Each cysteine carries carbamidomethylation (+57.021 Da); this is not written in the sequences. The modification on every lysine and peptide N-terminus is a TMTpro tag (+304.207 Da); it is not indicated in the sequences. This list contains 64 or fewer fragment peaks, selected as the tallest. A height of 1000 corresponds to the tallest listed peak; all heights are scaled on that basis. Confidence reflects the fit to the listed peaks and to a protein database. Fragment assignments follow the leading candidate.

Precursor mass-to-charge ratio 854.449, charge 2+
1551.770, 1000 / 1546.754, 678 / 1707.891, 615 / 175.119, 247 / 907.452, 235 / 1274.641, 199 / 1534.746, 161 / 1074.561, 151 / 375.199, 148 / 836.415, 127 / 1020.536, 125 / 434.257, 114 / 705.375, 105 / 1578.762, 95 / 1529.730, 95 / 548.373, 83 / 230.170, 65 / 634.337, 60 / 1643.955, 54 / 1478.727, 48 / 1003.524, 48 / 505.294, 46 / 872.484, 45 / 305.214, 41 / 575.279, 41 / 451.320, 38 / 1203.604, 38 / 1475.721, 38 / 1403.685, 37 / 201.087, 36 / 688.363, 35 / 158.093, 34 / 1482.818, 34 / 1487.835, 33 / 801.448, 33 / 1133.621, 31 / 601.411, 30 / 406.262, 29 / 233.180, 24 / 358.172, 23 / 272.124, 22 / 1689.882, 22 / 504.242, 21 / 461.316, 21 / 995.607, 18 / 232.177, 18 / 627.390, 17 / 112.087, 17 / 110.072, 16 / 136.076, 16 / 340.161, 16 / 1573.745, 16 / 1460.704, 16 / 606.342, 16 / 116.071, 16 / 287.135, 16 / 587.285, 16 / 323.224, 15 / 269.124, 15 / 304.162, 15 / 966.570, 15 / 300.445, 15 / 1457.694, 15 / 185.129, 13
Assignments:
175.119	y1 +R
304.162	y2 +E
375.199	y3 +A
504.242	y4 +E
575.279	y5 +A
688.363	y6 +L
801.448	y7 +L
872.484	y8 +A
1003.524	y9 +M
1074.561	y10 +A
1203.604	y11 +E
1274.641	y12 +A
434.257	b1 +E
505.294	b2 +A
634.337	b3 +E
705.375	b4 +A
836.415	b5 +M
907.452	b6 +A
1020.536	b7 +L
1133.621	b8 +L
158.093	y1-NH3
287.135	y2-NH3
358.172	y3-NH3
406.262	a1
606.342	a3
1707.891	precursor
272.124	AEA internal
112.087	immonium R-NH3
305.214	intact tag
Possible peptides:
1. EAEAMALLAEAER, probability 0.99
Elemental formula: C66[13C]7H123N17[15N]2O25S
Calculated monoisotopic mass: 1706.8834 Da
Intensity explained: 48%
Bond coverage: 12 of 12
Measured neutral mass: 1706.883 Da
Stretches of unproven order: none

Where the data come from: Sample source (organism): Homo sapiens. For digestion, trypsin was used. The spectra were recorded on Q Exactive HF-X. Fragment peaks have been charge-reduced to 1+ wherever their charge could be determined.